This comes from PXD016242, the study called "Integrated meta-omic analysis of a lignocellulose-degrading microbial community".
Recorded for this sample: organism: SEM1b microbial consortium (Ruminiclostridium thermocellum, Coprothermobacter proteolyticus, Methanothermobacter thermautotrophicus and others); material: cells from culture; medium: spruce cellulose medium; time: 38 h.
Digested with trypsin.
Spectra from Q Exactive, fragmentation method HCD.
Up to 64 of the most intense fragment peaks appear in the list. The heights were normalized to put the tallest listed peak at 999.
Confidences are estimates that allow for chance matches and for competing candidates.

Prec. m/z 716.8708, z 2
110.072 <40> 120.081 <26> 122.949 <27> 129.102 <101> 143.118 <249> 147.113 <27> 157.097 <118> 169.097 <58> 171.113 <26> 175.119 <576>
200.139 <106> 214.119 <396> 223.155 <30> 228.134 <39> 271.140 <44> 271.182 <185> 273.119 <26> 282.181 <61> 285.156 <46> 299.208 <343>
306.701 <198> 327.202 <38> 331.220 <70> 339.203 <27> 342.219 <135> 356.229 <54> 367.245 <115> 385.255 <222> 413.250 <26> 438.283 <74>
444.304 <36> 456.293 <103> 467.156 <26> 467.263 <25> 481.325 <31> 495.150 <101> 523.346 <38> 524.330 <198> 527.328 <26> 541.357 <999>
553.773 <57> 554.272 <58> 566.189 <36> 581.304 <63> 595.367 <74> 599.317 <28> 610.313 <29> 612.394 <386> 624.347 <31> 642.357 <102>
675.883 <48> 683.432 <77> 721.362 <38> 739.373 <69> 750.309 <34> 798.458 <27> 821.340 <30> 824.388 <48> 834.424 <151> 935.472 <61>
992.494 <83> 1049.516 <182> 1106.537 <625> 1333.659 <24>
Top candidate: VGGIGGGTC[Trioxidation]AAPLRR (90%)
Modifications: trioxidation on C9
Formula: C57H101N21O20S
Theoretical neutral mass: 1431.7252 Da
Explained intensity: 75%
Bonds covered: 14 of 14
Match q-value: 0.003
Source protein: Succinyl-diaminopimelate desuccinylase (COPRO5265_0246, B5Y767)
Protein's organism: Coprothermobacter proteolyticus
Matched peaks: a2 at 129.102 | int GI-CO at 143.118 | b2 at 157.097 | int AP at 169.097 | int GI at 171.113 | y1 at 175.119 | b3 at 214.119 | int GGI at 228.134 | int GGGT at 273.119 | int APL at 282.181 | int GGIG at 285.156 | a4 at 299.208 | b4 at 327.202 | y2 at 331.220 | int PLR at 367.245 | int APLR at 438.283 | y3 at 444.304 | y4-H2O at 523.346 | y4-NH3 at 524.330 | y4 at 541.357 | y11²⁺ at 553.773 | y11²⁺ isotope at 554.272 | b8-H2O at 581.304 | y5-NH3 at 595.367 | b8 at 599.317 | y12²⁺ at 610.313 | y5 at 612.394 | y6 at 683.432 | b9 at 750.309 | b10 at 821.340 | y7 at 834.424 | y8 at 935.472 | y9 at 992.494 | y10 at 1049.516 | y11 at 1106.537 | y14 at 1333.659